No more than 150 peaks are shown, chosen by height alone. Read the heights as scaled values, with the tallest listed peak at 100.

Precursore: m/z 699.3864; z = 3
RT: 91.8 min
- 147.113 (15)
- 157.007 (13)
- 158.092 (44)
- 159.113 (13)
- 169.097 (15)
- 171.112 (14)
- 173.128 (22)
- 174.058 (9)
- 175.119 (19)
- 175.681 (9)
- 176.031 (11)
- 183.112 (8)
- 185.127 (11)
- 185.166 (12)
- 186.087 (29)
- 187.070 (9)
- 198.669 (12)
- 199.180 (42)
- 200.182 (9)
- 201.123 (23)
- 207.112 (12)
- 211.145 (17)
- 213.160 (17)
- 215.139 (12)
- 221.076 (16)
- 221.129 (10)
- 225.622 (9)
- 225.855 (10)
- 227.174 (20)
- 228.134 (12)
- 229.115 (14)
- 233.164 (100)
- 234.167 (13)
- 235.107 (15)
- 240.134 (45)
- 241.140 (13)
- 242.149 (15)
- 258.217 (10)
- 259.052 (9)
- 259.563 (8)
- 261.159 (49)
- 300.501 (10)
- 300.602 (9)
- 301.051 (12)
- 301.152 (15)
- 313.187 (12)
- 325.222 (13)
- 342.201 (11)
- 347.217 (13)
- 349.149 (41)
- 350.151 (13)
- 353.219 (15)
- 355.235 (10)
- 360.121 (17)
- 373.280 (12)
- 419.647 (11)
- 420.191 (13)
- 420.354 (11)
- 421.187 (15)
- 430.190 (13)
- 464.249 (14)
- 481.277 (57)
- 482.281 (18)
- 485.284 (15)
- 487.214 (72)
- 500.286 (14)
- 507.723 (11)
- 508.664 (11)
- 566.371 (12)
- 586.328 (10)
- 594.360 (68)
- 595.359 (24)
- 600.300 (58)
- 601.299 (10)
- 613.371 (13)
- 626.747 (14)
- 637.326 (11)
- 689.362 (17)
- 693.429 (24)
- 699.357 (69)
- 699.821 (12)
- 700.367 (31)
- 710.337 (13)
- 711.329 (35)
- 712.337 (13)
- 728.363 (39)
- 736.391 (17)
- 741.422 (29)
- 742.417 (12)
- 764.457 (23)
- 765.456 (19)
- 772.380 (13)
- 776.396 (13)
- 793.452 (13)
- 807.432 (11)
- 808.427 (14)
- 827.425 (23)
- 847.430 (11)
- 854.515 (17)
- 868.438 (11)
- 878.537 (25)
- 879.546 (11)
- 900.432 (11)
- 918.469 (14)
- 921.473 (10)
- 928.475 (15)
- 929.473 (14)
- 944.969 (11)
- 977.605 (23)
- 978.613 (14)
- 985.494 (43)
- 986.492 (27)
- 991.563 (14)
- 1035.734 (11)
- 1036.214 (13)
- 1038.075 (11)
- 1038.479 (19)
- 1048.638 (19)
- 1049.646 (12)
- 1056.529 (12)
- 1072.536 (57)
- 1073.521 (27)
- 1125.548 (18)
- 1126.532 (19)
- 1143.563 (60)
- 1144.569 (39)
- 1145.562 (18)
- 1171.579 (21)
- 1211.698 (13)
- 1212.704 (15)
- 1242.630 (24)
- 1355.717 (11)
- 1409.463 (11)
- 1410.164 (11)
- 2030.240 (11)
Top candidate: IFPAALQLVASGTVQLGEN(-nh3)GK
Estimated probability: 0.70
Other possibilities: another sequence or form, 0.30
Peak assignments:
a2: 233.164
y5: 487.214
internal-PAALQL: 594.360
y12: 1143.563
y6: 600.300
internal-PAALQ: 481.277
y11: 1072.536
b2: 261.159
internal-PAA: 240.134
y10: 985.494
y7: 728.363
y12 M+1: 1144.569
y7-NH3: 711.329
b7: 741.422
y10 M+1: 986.492
y13: 1242.630
internal-PAALQL M+1: 595.359
y8: 827.425
y12-NH3: 1126.532
y12-H2O: 1125.548
internal-PAALQ M+1: 482.281
b8: 854.515
y9: 928.475
y5-H2O++: 235.107
y3: 301.152
y1: 147.113
internal-PAAL: 353.219
y9 M+1: 929.473
b5: 500.286
y7-NH3 M+1: 712.337
internal-PAA M+1: 241.140
b6: 613.371
a2 M+1: 234.167
y4: 430.190
internal-ALQ: 313.187
y14: 1355.717
y6 M+1: 601.299
internal-LQL: 355.235

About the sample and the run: Organism(s): Homo sapiens. The sample: strain: HEK293; material: cell lysate; extract: GFP-Trap affinity pull-down. Protein digestion was performed with trypsin. Instrument = Q Exactive HF-X; fragmentation = HCD.